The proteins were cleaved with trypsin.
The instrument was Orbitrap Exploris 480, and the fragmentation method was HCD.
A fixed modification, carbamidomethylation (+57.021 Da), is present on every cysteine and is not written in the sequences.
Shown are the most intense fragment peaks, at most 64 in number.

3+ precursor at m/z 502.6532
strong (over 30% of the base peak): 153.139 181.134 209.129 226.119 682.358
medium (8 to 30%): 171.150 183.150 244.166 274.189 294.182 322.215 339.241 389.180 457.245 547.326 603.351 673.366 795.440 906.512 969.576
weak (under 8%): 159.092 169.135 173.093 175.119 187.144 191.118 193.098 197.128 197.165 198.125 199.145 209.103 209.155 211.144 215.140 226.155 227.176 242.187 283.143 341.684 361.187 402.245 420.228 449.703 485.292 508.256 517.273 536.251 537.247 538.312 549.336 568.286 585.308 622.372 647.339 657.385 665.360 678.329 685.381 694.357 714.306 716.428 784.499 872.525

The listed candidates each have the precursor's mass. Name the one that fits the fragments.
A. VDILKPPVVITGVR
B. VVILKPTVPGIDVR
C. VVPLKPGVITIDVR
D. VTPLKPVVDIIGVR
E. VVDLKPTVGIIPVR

C fits best.

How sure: 99%
Fragment matches:
b2-H2O: 181.134
y9: 969.576
a2: 171.150
y2: 274.189
int. PLK: 339.241
y5: 603.351
y1: 175.119
b2: 199.145
y10++: 549.336
y6: 716.428
y8: 872.525
y9++: 485.292
Likely also present: RPIGNFFGVDLNR (3+), giving y3 402.245, y4 517.273, b5 538.312, y6 673.366, b6 685.381